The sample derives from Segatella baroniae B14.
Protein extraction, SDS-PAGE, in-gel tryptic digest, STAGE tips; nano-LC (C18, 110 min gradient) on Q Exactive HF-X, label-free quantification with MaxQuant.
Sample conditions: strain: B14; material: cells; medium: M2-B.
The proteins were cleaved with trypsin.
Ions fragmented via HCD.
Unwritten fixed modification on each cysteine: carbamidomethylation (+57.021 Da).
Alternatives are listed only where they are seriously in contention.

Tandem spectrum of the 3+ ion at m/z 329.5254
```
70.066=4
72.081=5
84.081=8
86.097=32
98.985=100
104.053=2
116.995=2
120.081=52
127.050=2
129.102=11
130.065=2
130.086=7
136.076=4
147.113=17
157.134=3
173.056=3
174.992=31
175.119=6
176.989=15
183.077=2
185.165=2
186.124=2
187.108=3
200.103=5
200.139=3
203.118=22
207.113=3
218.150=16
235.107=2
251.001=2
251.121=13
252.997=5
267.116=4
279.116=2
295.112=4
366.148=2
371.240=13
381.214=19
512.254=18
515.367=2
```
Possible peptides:
1) LGDADLVRK [fairly confident]
Chemical formula: C42H75N13O14
Error: -1.3 ppm
Intensity explained: 18%
Cleavages seen: 2 of 8
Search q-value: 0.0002
Protein match: Pullulanase, type I (pulA, D8DXY8)
Protein's organism: Segatella baroniae
Measured neutral mass: 985.554 Da
Interpreted peaks: 86.097 (L/I immonium), 147.113 (y1), 129.102 (y1-H2O), 84.081 (K-NH3 immonium), 130.086 (y1-NH3), 72.081 (V immonium), 515.367 (y4)